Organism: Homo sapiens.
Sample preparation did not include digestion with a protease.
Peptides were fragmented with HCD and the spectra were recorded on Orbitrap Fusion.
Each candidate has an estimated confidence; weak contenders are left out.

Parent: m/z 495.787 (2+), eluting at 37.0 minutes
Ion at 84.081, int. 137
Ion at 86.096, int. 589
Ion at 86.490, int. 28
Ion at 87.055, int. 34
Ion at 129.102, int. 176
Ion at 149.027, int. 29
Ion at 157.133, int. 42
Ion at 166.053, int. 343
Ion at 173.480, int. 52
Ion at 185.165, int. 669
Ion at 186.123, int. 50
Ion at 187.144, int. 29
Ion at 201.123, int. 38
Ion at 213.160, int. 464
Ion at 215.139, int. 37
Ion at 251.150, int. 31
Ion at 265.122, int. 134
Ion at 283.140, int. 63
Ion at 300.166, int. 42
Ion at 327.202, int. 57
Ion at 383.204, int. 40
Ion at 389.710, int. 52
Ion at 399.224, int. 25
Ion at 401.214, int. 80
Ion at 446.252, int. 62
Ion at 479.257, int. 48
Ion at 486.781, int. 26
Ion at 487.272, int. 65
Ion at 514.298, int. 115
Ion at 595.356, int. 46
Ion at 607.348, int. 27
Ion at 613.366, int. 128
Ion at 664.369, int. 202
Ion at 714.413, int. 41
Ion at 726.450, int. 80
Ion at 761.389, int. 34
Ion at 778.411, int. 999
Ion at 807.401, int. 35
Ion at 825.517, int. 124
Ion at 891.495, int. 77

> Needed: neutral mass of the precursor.
989.559 Da, found by subtracting 1.00728 from the m/z and multiplying the difference by 2.

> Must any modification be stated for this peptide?
Yes, it is modified: oxidation on M9.

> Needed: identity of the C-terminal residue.
M = methionine.

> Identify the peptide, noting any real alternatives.
VLNGKTIVM[+15.9949]
Est. probability: 0.99

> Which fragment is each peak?
84.081  immonium K-NH3
86.096  immonium L/I
87.055  immonium N
166.053  y1
185.165  a2
186.123  int. GK
187.144  int. TI-CO
201.123  y2-CH4SO
213.160  b2
215.139  int. TI
265.122  y2
300.166  int. NGK
327.202  b3
389.710  y7^2
401.214  int. NGKT
446.252  y8^2
479.257  y4
486.781  precursor-H2O^2
487.272  precursor-NH3^2
595.356  b6-H2O
607.348  y5
613.366  b6
664.369  y6
714.413  y7-CH4SO
726.450  b7
761.389  y7-NH3
778.411  y7
825.517  b8
891.495  y8